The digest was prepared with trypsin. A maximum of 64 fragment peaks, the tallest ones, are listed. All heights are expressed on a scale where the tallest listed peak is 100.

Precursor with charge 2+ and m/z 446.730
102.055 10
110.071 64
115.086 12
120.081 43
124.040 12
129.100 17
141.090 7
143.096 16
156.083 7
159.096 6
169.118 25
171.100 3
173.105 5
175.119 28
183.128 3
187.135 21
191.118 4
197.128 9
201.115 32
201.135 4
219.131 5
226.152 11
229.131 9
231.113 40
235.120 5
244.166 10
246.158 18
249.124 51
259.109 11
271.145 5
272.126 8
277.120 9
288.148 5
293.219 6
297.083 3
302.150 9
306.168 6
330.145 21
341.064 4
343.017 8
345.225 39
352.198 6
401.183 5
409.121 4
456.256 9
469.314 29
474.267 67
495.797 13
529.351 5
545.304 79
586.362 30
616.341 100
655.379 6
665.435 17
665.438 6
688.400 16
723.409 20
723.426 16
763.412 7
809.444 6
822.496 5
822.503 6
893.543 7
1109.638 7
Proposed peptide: EFAAEVAR
Conf.: 99%
Monoisotopic mass: 891.4450 Da
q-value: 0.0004
Residues whose order the peaks leave open: none
Fragment ions: [(616.341, "y6"), (545.304, "y5"), (474.267, "y4"), (249.124, "a2"), (120.081, "immonium F"), (345.225, "y3"), (175.119, "y1"), (330.145, "b3-H2O"), (246.158, "y2"), (259.109, "b2-H2O"), (102.055, "a1"), (456.256, "y4-H2O"), (277.120, "b2"), (229.131, "y2-NH3"), (272.126, "internal AAE"), (763.412, "y7"), (401.183, "b4-H2O")]